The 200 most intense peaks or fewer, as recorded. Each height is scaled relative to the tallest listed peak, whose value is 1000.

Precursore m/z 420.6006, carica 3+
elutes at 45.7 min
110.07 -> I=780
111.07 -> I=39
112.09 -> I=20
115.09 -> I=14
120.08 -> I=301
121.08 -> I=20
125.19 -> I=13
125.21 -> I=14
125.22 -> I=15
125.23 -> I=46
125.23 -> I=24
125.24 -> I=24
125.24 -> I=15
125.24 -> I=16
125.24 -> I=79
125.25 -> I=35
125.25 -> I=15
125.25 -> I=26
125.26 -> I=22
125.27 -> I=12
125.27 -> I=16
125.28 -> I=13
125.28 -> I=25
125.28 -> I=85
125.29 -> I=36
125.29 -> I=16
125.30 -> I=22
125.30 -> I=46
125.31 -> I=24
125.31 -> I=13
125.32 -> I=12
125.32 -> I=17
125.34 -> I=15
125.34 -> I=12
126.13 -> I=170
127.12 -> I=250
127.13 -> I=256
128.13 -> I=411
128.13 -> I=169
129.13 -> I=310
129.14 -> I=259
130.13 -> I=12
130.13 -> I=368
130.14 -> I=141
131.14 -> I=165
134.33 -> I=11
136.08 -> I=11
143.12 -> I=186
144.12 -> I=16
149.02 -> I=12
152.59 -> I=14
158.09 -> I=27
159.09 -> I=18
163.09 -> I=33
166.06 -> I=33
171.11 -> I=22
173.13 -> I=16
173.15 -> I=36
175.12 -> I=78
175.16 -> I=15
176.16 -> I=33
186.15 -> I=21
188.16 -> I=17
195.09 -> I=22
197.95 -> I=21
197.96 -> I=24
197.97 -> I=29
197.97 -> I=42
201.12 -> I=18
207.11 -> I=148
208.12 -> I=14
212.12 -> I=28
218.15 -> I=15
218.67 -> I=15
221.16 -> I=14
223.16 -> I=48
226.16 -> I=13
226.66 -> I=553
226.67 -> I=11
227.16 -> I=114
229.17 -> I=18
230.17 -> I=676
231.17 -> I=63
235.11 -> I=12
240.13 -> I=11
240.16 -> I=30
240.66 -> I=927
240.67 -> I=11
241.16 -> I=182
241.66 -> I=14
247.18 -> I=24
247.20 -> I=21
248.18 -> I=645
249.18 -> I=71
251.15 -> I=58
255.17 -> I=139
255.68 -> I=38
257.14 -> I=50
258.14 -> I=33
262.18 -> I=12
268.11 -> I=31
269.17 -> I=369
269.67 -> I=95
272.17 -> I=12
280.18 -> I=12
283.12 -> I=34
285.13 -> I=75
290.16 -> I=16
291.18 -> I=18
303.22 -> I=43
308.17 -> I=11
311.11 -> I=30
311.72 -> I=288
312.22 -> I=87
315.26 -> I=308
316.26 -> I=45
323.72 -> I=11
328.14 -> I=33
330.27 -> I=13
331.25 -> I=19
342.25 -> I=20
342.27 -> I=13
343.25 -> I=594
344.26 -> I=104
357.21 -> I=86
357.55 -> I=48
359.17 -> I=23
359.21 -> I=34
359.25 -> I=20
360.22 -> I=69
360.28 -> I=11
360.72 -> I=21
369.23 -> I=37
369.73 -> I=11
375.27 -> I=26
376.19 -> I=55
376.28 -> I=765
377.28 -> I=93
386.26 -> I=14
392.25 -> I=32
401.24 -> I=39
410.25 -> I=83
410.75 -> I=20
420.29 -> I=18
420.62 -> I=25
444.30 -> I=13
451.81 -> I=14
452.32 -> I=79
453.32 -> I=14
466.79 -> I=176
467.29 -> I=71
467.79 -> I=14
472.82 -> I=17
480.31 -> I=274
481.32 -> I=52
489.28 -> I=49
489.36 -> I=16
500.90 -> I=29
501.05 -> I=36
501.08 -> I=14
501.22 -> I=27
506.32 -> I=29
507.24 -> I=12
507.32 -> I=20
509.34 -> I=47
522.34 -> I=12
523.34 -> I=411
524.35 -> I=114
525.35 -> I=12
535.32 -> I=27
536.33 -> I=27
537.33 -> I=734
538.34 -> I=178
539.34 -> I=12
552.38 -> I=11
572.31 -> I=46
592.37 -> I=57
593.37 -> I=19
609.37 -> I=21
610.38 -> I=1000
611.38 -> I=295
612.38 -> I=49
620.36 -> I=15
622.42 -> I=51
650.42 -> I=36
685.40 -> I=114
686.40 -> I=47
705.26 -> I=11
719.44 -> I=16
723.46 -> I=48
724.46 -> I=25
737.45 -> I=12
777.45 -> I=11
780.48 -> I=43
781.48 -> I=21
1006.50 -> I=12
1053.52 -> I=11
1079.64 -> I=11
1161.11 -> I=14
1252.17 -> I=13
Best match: [+229.1629]-IHGISFK[+229.1629] (confidence 99%)
Monoisotopic mass: 1258.7803 Da; Share of listed intensity explained: 70%; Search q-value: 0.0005; From protein: Large ribosomal subunit protein eL31 (rpl31, A0A8C4Z1Q6); Position in protein: 33-39; Protein's organism: Gadus morhua; Observed mass: 1258.780 Da
What each peak is:
m/z 376.28: y1
m/z 523.34: y2
m/z 262.18: y2++
m/z 610.38: y3
m/z 723.46: y4
m/z 780.48: y5
m/z 343.25: b1
m/z 480.31: b2
m/z 240.66: b2++
m/z 537.33: b3
m/z 269.17: b3++
m/z 650.42: b4
m/z 737.45: b5
m/z 369.23: b5++
m/z 359.25: y1-NH3
m/z 506.32: y2-NH3
m/z 592.37: y3-H2O
m/z 719.44: b5-H2O
m/z 360.22: b5-H2O++
m/z 315.26: a1
m/z 452.32: a2
m/z 509.34: a3
m/z 622.42: a4
m/z 143.12: int GI-CO
m/z 171.11: int GI
m/z 173.13: int IS-CO
m/z 195.09: int HG
m/z 201.12: int IS
m/z 207.11: int SF-CO
m/z 235.11: int SF
m/z 240.13: int GIS-H2O
m/z 258.14: int GIS
m/z 308.17: int HGI
m/z 110.07: imm H
m/z 120.08: imm F
m/z 230.17: tag ion
m/z 126.13: reporter ion
m/z 127.12: reporter ion
m/z 127.13: reporter ion
m/z 128.13: reporter ion
m/z 128.13: reporter ion
m/z 129.13: reporter ion
m/z 129.14: reporter ion
m/z 130.13: reporter ion
m/z 130.13: reporter ion
m/z 130.14: reporter ion
m/z 131.14: reporter ion
m/z 111.07: imm H isotope
m/z 121.08: imm F isotope
m/z 144.12: int GI-CO isotope
m/z 208.12: int SF-CO isotope
m/z 231.17: tag ion isotope
m/z 241.16: b2++ isotope
m/z 241.66: b2++ 2nd isotope
m/z 269.67: b3++ isotope
m/z 316.26: a1 isotope
m/z 344.26: b1 isotope
m/z 360.72: b5-H2O++ isotope
m/z 369.73: b5++ isotope
m/z 377.28: y1 isotope
m/z 453.32: a2 isotope
m/z 481.32: b2 isotope
m/z 507.32: y2-NH3 isotope
m/z 524.35: y2 isotope
m/z 525.35: y2 2nd isotope
m/z 538.34: b3 isotope
m/z 539.34: b3 2nd isotope
m/z 593.37: y3-H2O isotope
m/z 611.38: y3 isotope
m/z 612.38: y3 2nd isotope
m/z 724.46: y4 isotope
m/z 781.48: y5 isotope

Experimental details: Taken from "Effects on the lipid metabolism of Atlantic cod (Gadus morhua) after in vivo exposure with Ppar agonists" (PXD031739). Sample species: Gadus morhua. Liver lysed in urea, trypsin digested, TMT 10-plex labelled, high-pH reversed-phase fractionated into 8 fractions, 2-hour nano-LC gradient, Q Exactive HF. Sample conditions: material: liver. The protease here was trypsin. Ions fragmented via HCD.